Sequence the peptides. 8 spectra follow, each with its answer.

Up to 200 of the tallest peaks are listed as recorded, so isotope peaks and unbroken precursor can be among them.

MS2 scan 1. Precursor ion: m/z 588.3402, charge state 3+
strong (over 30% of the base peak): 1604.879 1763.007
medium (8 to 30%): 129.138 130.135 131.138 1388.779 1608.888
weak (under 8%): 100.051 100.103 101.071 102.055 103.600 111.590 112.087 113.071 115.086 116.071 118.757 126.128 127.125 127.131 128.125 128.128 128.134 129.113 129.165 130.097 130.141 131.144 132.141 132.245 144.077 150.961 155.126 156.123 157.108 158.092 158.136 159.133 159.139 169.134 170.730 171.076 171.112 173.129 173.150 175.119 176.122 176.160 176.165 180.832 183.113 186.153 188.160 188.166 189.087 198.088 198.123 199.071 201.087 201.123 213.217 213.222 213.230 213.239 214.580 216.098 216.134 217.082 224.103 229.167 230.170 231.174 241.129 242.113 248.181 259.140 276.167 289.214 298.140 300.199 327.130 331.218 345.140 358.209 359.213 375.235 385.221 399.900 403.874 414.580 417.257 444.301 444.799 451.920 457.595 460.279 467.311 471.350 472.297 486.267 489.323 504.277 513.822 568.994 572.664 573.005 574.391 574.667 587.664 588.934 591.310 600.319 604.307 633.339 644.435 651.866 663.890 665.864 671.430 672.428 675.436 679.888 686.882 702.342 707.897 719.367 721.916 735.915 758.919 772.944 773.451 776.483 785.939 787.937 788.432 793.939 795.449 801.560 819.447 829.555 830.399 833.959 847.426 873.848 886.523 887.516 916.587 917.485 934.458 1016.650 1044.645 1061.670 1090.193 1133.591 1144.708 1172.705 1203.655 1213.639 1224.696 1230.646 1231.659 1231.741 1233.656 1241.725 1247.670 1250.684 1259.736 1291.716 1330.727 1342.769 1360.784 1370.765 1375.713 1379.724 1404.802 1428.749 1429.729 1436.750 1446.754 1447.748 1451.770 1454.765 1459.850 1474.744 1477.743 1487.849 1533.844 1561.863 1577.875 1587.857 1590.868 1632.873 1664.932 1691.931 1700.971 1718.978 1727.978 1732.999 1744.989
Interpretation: [+229.1629]-EIK[+229.1629]SQQSEVTR
Confidence in the match: almost certain, 99%
Identified fragments:
  101.071 immonium Q
  102.055 immonium E
  112.087 immonium R-NH3
  126.128 reporter
  127.125 reporter
  127.131 reporter
  128.125 reporter
  128.128 reporter
  128.134 reporter
  129.113 immonium R
  129.138 reporter
  130.135 reporter
  130.141 reporter
  131.138 reporter
  131.144 reporter
  132.141 reporter iso1
  157.108 y1-H2O
  158.092 y1-NH3
  175.119 y1
  176.122 y1 iso1
  230.170 whole tag
  231.174 whole tag iso1
  259.140 y2-NH3
  276.167 y2
  327.130 int QSE-H2O
  331.218 a1
  345.140 int QSE
  358.209 y3-NH3
  359.213 b1
  375.235 y3
  444.301 a2
  472.297 b2
  486.267 y4-H2O
  504.277 y4
  513.822 b5-H2O^2
  591.310 y5
  702.342 y6-NH3
  719.367 y6
  735.915 b9-NH3^2
  785.939 b10-H2O^2
  801.560 a3
  829.555 b3
  830.399 y7-NH3
  847.426 y7
  916.587 b4
  934.458 y8
  1016.650 a5
  1044.645 b5
  1144.708 a6
  1172.705 b6
  1231.741 a7
  1241.725 b7-H2O
  1259.736 b7
  1291.716 y9
  1360.784 a8
  1370.765 b8-H2O
  1388.779 b8
  1404.802 y10
  1459.850 a9
  1487.849 b9
  1763.007 prec

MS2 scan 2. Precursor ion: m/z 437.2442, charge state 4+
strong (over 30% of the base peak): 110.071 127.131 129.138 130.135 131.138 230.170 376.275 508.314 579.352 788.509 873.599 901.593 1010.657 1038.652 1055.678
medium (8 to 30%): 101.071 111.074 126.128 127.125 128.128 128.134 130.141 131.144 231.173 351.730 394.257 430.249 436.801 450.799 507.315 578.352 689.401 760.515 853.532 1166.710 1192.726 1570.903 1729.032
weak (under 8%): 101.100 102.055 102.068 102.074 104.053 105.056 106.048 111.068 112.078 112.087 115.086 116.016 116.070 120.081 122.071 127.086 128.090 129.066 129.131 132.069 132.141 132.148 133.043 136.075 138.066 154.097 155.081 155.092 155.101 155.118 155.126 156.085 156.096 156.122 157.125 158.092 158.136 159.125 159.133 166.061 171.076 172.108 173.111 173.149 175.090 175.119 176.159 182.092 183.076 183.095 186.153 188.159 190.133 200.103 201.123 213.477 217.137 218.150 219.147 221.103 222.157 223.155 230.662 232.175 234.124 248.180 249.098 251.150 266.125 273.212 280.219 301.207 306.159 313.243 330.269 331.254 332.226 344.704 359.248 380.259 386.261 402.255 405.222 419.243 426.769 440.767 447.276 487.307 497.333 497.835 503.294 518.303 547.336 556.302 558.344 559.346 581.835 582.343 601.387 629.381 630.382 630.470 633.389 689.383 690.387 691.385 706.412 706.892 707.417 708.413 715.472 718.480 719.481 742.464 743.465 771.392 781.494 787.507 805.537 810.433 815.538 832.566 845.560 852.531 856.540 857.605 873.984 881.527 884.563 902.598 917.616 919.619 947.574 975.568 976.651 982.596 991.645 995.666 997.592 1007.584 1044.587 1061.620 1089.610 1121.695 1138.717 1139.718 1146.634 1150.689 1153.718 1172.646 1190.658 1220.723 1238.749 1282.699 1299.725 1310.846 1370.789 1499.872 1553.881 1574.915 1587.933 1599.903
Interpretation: [+229.1629]-K[+229.1629]DLC[+57.0215]NTHLMR
Confidence in the match: highly likely, 90%
Identified fragments:
  104.053 immonium M
  105.056 immonium M iso1
  110.071 immonium H
  111.074 immonium H iso1
  112.078 immonium H iso2
  112.087 immonium R-NH3
  126.128 reporter
  127.125 reporter
  127.131 reporter
  128.128 reporter
  128.134 reporter
  129.131 reporter
  129.138 reporter
  130.135 reporter
  130.141 reporter
  131.138 reporter
  131.144 reporter
  132.141 reporter iso1
  132.148 reporter iso1
  133.043 immonium C(cam)
  158.092 y1-NH3
  175.119 y1
  230.170 whole tag
  231.173 whole tag iso1
  232.175 whole tag iso2
  306.159 y2
  351.730 b2^2
  419.243 y3
  556.302 y4
  771.392 y6
  815.538 b3
  947.574 a4
  975.568 b4
  1061.620 a5
  1089.610 b5
  1172.646 b6-H2O
  1190.658 b6

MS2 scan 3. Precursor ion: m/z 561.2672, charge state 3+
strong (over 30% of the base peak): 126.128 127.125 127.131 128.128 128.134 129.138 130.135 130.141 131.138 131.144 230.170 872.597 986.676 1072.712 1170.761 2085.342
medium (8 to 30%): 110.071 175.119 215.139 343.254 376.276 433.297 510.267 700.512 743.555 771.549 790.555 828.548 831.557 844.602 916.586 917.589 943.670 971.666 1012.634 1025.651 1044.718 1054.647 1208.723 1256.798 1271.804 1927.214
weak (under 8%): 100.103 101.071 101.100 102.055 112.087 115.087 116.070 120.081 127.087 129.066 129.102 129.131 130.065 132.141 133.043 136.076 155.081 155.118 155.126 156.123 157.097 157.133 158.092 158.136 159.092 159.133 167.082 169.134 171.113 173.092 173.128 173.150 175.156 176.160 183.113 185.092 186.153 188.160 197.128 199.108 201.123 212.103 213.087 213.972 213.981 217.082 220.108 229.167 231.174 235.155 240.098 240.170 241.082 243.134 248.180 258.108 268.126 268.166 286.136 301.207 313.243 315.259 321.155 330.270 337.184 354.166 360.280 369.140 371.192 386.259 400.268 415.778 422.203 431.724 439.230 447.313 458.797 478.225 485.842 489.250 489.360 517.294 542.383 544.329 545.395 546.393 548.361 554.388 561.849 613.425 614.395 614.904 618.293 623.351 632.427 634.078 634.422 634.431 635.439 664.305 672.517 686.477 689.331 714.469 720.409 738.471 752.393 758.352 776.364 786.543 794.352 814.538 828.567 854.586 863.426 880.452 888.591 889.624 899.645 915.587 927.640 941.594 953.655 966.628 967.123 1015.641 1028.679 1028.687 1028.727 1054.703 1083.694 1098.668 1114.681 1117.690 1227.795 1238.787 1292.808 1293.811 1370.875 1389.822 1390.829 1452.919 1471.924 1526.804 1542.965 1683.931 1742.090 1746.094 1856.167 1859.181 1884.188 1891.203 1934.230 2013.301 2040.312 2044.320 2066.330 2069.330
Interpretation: [+229.1629]-DGSEASLEWSSER
Confidence in the match: highly likely, 90%
Identified fragments:
  102.055 immonium E
  112.087 immonium R-NH3
  126.128 reporter
  127.125 reporter
  127.131 reporter
  128.128 reporter
  128.134 reporter
  129.131 reporter
  129.138 reporter
  130.135 reporter
  130.141 reporter
  131.138 reporter
  131.144 reporter
  132.141 reporter iso1
  158.092 y1-NH3
  159.092 immonium W
  175.119 y1
  230.170 whole tag
  231.174 whole tag iso1
  478.225 y4
  489.250 b3
  618.293 b4
  664.305 y5
  689.331 b5
  758.352 b6-H2O
  776.364 b6

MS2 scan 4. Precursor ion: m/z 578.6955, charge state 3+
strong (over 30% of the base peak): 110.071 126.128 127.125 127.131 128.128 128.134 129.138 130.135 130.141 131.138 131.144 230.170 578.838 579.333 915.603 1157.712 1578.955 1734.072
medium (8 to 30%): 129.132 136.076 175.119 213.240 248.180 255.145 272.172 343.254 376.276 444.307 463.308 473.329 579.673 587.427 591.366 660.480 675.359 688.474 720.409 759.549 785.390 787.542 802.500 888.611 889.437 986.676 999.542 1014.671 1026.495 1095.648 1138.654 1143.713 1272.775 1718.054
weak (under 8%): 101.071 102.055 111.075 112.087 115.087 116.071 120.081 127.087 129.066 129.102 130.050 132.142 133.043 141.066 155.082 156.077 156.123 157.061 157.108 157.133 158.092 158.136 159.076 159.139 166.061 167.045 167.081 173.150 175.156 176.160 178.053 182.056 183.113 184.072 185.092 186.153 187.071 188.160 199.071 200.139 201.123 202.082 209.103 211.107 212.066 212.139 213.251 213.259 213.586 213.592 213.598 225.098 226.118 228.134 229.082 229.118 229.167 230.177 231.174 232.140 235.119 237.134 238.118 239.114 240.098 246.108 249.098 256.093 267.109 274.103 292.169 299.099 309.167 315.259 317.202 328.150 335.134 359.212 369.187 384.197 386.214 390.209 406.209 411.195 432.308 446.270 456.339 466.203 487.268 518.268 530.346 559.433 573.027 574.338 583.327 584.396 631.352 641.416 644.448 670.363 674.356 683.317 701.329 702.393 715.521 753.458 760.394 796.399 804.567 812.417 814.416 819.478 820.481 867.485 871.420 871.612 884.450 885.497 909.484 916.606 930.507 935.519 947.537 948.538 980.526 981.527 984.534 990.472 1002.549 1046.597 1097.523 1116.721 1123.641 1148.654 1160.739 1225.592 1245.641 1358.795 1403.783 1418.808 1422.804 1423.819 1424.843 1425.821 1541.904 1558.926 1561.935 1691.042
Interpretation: [+229.1629]-K[+229.1629]TVQVEQSK[+229.1629]
Confidence in the match: almost certain, 99%
Identified fragments:
  101.071 immonium Q
  102.055 immonium E
  126.128 reporter
  127.125 reporter
  127.131 reporter
  128.128 reporter
  128.134 reporter
  129.132 reporter
  129.138 reporter
  130.135 reporter
  130.141 reporter
  131.138 reporter
  131.144 reporter
  132.142 reporter iso1
  230.170 whole tag
  231.174 whole tag iso1
  376.276 y1
  463.308 y2
  559.433 a1
  587.427 b1
  591.366 y3
  660.480 a2
  688.474 b2
  702.393 y4-H2O
  720.409 y4
  759.549 a3
  787.542 b3
  819.478 y5
  915.603 b4
  916.606 b4 iso1
  930.507 y6-NH3
  947.537 y6
  986.676 a5
  1014.671 b5
  1046.597 y7
  1143.713 b6
  1358.795 b8
  1734.072 prec

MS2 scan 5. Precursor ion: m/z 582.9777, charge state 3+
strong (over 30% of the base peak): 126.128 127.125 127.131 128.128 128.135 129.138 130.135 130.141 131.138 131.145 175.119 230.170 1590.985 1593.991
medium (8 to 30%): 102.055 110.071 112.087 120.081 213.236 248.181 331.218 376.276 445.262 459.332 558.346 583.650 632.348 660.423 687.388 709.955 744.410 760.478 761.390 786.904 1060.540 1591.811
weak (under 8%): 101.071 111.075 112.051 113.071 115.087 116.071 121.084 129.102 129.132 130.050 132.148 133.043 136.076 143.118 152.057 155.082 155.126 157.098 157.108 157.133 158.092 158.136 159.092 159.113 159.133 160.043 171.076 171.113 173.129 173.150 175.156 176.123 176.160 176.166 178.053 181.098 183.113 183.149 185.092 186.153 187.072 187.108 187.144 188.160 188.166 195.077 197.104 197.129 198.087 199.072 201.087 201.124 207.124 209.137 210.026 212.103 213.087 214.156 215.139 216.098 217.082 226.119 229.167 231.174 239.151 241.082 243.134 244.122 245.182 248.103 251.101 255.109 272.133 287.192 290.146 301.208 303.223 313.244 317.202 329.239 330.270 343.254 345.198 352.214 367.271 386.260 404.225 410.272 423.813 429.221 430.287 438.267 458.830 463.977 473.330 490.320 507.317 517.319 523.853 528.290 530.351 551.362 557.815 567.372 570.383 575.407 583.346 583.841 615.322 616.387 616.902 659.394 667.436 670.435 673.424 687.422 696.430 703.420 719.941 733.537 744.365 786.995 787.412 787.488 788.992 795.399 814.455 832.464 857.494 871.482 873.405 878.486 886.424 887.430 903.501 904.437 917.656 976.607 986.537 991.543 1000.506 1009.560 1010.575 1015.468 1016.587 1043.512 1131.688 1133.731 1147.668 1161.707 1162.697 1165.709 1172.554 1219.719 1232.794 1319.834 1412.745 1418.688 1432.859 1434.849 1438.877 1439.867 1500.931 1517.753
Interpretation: [+229.1629]-SQLEGLEESVRDR
Confidence in the match: almost certain, 99%
Identified fragments:
  101.071 immonium Q
  102.055 immonium E
  112.087 immonium R-NH3
  126.128 reporter
  127.125 reporter
  127.131 reporter
  128.128 reporter
  128.135 reporter
  129.132 reporter
  129.138 reporter
  130.135 reporter
  130.141 reporter
  131.138 reporter
  131.145 reporter
  132.148 reporter iso1
  157.108 y1-H2O
  158.092 y1-NH3
  175.119 y1
  176.123 y1 iso1
  230.170 whole tag
  231.174 whole tag iso1
  272.133 y2-H2O
  290.146 y2
  317.202 b1
  429.221 y3-NH3
  445.262 b2
  528.290 y4-NH3
  530.351 a3
  558.346 b3
  615.322 y5-NH3
  632.348 y5
  659.394 a4
  687.388 b4
  744.365 y6-NH3
  744.410 b5
  761.390 y6
  786.904 b12^2
  787.412 b12^2 iso1
  857.494 b6
  873.405 y7-NH3
  986.537 b7
  1043.512 y9-NH3
  1060.540 y9
  1172.554 y10-NH3

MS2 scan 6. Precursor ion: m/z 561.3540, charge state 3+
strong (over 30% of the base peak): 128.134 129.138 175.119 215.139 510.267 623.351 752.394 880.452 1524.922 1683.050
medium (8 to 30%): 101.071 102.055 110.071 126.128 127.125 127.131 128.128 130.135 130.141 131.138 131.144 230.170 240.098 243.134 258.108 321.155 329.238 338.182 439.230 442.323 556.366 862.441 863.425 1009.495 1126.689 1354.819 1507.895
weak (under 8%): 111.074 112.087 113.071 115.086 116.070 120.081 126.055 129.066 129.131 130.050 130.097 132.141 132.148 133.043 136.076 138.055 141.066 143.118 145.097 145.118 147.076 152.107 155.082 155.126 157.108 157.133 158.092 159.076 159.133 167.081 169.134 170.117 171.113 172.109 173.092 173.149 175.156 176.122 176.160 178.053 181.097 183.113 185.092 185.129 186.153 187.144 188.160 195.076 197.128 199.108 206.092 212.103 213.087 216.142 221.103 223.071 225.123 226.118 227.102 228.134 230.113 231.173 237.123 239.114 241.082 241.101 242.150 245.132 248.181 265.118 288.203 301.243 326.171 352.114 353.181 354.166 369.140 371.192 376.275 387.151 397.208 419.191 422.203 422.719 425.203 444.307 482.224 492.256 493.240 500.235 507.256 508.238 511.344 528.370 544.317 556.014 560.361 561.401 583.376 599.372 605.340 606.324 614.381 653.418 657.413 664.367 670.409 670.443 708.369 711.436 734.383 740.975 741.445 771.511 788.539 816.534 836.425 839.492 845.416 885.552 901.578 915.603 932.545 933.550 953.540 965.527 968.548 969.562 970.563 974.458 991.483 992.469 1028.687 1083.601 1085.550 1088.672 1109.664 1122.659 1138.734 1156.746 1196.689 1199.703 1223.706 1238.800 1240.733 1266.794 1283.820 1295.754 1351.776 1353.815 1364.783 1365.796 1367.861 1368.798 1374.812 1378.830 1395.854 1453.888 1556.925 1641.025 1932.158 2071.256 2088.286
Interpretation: [+229.1629]-VLNPQK[+229.1629]QQLR
Confidence in the match: highly likely, 90%
Identified fragments:
  101.071 immonium Q
  112.087 immonium R-NH3
  126.128 reporter
  127.125 reporter
  127.131 reporter
  128.128 reporter
  128.134 reporter
  129.131 reporter
  129.138 reporter
  130.135 reporter
  130.141 reporter
  131.138 reporter
  131.144 reporter
  132.141 reporter iso1
  132.148 reporter iso1
  157.108 y1-H2O
  158.092 y1-NH3
  175.119 y1
  176.122 y1 iso1
  230.170 whole tag
  231.173 whole tag iso1
  288.203 y2
  301.243 a1
  329.238 b1
  442.323 b2
  528.370 a3
  544.317 y4
  556.366 b3
  653.418 b4
  901.578 y5
  1109.664 y7-NH3
  1126.689 y7
  1138.734 b6
  1223.706 y8-NH3
  1238.800 a7
  1240.733 y8
  1266.794 b7
  1353.815 y9

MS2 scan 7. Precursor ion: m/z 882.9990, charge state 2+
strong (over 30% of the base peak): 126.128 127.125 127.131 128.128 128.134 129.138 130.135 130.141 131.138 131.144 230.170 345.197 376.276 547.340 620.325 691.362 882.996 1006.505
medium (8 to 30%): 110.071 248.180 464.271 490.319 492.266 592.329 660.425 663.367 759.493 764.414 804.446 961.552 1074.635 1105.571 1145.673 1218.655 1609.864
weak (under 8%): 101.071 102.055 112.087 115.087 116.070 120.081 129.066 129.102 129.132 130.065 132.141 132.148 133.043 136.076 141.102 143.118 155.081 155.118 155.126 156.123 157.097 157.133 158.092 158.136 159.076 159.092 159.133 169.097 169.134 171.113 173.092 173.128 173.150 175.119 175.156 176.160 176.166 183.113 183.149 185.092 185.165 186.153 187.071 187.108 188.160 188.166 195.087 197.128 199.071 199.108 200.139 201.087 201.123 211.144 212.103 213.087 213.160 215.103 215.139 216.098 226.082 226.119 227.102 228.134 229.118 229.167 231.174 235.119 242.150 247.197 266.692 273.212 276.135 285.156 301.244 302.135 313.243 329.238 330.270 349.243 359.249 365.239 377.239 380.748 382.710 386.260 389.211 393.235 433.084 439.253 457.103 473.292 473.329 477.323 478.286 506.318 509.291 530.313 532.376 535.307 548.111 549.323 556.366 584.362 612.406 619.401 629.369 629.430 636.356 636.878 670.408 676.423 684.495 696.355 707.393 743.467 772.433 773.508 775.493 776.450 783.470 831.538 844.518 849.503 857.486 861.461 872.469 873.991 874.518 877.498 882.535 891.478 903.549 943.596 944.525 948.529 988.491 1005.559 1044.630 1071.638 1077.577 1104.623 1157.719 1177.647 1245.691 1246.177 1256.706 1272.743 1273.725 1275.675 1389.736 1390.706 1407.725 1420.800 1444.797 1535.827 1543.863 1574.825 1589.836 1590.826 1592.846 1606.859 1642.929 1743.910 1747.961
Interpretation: [+229.1629]-DFQAISDVIGNK[+229.1629]
Confidence in the match: almost certain, 99%
Identified fragments:
  101.071 immonium Q
  120.081 immonium F
  126.128 reporter
  127.125 reporter
  127.131 reporter
  128.128 reporter
  128.134 reporter
  129.132 reporter
  129.138 reporter
  130.135 reporter
  130.141 reporter
  131.138 reporter
  131.144 reporter
  132.141 reporter iso1
  132.148 reporter iso1
  143.118 int IG-CO
  171.113 int IG
  173.128 int IS-CO
  183.113 int IS-H2O
  185.165 int VI-CO
  187.108 int DV-CO
  201.123 int IS
  213.160 int VI
  215.103 int DV
  230.170 whole tag
  231.174 whole tag iso1
  276.135 int FQ
  285.156 int IGN
  302.135 int SDV
  345.197 b1
  359.249 y1-NH3
  376.276 y1
  464.271 a2
  473.292 y2-NH3
  490.319 y2
  492.266 b2
  530.313 y3-NH3
  547.340 y3
  592.329 a3
  620.325 b3
  660.425 y4
  663.367 a4
  691.362 b4
  759.493 y5
  776.450 a5
  804.446 b5
  857.486 y6-NH3
  873.991 prec-H2O^2
  874.518 y6
  882.996 prec^2
  891.478 b6
  944.525 y7-NH3
  961.552 y7
  988.491 b7-H2O
  1006.505 b7
  1074.635 y8
  1077.577 a8
  1105.571 b8
  1145.673 y9
  1218.655 b9
  1256.706 y10-NH3
  1273.725 y10
  1275.675 b10
  1420.800 y11

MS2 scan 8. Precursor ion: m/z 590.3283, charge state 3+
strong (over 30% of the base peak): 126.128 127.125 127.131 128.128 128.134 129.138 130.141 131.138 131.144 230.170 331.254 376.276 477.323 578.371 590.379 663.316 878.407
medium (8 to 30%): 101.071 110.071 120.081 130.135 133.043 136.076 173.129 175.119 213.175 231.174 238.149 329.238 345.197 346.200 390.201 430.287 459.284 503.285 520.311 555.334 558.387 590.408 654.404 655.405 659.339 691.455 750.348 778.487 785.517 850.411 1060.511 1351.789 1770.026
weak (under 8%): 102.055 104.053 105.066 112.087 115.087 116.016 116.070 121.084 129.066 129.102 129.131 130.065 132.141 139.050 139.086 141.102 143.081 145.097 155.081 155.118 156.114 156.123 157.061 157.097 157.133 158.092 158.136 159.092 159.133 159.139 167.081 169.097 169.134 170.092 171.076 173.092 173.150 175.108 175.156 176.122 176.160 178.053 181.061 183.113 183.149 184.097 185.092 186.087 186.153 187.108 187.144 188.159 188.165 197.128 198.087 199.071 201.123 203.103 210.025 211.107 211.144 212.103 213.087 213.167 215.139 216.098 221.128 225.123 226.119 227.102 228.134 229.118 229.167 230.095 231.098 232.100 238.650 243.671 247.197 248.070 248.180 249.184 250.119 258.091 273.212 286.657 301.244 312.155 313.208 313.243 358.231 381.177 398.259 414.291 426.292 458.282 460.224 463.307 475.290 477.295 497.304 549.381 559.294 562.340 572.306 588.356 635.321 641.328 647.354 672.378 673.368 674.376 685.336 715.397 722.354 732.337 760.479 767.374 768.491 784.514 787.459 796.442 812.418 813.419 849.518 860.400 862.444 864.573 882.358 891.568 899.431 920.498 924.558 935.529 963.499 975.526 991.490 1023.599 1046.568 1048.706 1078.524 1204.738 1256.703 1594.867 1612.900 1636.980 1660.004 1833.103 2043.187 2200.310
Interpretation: [+229.1629]-C[+57.0215]IC[+57.0215]SQLSLTTK[+229.1629]
Confidence in the match: almost certain, 99%
Identified fragments:
  101.071 immonium Q
  126.128 reporter
  127.125 reporter
  127.131 reporter
  128.128 reporter
  128.134 reporter
  129.131 reporter
  129.138 reporter
  130.135 reporter
  130.141 reporter
  131.138 reporter
  131.144 reporter
  132.141 reporter iso1
  133.043 immonium C(cam)
  230.170 whole tag
  231.174 whole tag iso1
  376.276 y1
  390.201 b1
  475.290 a2
  477.323 y2
  503.285 b2
  578.371 y3
  635.321 a3
  663.316 b3
  691.455 y4
  722.354 a4
  732.337 b4-H2O
  750.348 b4
  760.479 y5-H2O
  778.487 y5
  850.411 a5
  860.400 b5-H2O
  878.407 b5
  891.568 y6
  963.499 a6
  991.490 b6
  1060.511 b7-H2O
  1078.524 b7

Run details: The sample was prepared from Homo sapiens. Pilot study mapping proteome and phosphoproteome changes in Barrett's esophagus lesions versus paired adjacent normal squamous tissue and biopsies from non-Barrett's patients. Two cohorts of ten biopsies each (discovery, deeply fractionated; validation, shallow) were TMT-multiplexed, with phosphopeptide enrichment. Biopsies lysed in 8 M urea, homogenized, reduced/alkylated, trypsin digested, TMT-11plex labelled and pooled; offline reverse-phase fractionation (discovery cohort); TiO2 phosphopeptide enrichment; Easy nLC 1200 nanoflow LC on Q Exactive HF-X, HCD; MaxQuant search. Proteolysis was carried out with trypsin. The experiment used Q Exactive HF-X as its mass spectrometer. The software merged each recognised isotope cluster into one peak at charge 1.